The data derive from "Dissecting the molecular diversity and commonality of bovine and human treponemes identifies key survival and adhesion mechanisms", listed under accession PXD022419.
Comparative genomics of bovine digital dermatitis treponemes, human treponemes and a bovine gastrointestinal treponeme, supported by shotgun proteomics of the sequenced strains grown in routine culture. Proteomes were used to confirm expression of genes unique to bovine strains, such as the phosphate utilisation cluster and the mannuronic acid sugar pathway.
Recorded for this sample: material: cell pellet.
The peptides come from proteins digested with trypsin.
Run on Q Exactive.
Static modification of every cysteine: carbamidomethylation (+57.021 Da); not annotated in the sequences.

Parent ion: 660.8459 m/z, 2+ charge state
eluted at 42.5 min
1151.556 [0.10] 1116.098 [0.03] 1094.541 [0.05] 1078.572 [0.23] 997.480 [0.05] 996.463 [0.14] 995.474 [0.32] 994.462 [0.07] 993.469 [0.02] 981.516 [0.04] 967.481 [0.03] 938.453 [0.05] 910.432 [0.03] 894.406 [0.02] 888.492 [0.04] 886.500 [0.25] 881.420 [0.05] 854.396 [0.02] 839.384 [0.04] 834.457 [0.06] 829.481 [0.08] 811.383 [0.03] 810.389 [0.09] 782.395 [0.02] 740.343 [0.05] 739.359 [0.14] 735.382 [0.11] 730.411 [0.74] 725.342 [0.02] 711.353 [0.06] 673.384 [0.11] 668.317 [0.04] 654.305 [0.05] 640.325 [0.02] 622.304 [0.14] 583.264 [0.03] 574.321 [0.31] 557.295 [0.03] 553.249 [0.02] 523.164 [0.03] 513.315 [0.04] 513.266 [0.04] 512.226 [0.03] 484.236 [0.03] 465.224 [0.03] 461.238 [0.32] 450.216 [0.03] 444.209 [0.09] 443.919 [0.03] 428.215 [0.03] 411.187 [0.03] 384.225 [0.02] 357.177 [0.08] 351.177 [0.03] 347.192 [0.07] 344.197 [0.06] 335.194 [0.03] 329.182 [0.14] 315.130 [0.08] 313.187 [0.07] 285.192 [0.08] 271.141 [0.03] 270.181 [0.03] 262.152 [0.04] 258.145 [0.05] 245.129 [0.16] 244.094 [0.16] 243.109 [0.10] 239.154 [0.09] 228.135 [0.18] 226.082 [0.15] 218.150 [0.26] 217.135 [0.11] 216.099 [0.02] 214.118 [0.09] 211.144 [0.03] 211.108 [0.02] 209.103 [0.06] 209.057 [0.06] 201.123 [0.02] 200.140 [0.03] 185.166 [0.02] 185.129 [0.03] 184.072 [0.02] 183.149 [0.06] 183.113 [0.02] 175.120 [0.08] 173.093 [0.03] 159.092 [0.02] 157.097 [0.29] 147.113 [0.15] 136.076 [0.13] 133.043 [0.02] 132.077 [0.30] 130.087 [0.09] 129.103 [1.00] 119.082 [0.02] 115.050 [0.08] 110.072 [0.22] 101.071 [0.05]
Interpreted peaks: y1 147.11; y3 335.19; y4 450.22; y6 622.30; y7 735.38; y8 834.46; y9 981.52; y10 1078.57; b2 243.11; y1-H2O 129.10; y1-NH3 130.09; b2-NH3 226.08; imm Q 101.07
Match: NQPFVLTADTSK (confidence 90%)
Calculated monoisotopic mass: 1319.6721 Da
Mass error: +3.9 ppm
Cleavages seen: 8 of 11
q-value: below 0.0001
Measured neutral mass: 1319.677 Da
Order not shown by the fragments: N1-Q2, T7-A8, T10-S11
Probable co-eluting peptide: GVTCIHAAAGGVGVGVINEAK [z=3] - b2 157.10; y2 218.15; b3 258.15; y3 347.19; y4 461.24; y5 574.32; b6 668.32; y6 673.38; y7 730.41; b7 739.36; b8 810.39; y8 829.48; y9 886.50; b10 938.45; b11 995.47; b12 1094.54; b13 1151.56